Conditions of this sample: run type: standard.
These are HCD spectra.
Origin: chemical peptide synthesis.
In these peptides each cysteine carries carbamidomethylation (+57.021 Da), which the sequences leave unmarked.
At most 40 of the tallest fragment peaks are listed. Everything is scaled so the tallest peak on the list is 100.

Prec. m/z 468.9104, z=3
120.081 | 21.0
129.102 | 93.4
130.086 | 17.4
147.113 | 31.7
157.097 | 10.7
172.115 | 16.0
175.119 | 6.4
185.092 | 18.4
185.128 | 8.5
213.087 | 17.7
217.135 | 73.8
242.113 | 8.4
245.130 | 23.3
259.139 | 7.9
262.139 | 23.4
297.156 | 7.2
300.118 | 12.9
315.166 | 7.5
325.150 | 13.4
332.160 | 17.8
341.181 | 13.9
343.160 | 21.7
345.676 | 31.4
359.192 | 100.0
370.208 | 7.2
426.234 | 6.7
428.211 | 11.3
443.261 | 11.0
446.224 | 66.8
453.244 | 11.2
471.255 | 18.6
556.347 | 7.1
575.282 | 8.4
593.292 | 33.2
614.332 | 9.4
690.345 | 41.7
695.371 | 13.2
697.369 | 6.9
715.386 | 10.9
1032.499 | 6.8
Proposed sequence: MLKPSGTPFSPDK, probability 99%
Chemical formula: C63H101N15O19S
Monoisotopic mass: 1403.7119 Da
Precursor error: -1.8 ppm
Share of listed intensity explained: 85%
Bonds covered: 9 of 12
Neutral mass: 1403.709 Da
Peak identities: Imm-F at 120.08 | y1-H2O at 129.10 | y1-NH3 at 130.09 | y1 at 147.11 | int PS-CO at 157.10 | int PS at 185.09 | int PD at 213.09 | a2 at 217.14 | int PSG at 242.11 | b2 at 245.13 | y2 at 262.14 | int SPD at 300.12 | int PFS at 332.16 | y3-H2O at 341.18 | int PSGT at 343.16 | y6^2 at 345.68 | y3 at 359.19 | int KPSG at 370.21 | y4-H2O at 428.21 | y4 at 446.22 | y5-H2O at 575.28 | y5 at 593.29 | b6 at 614.33 | y6 at 690.35 | b7-H2O at 697.37 | b7 at 715.39 | y10 at 1032.50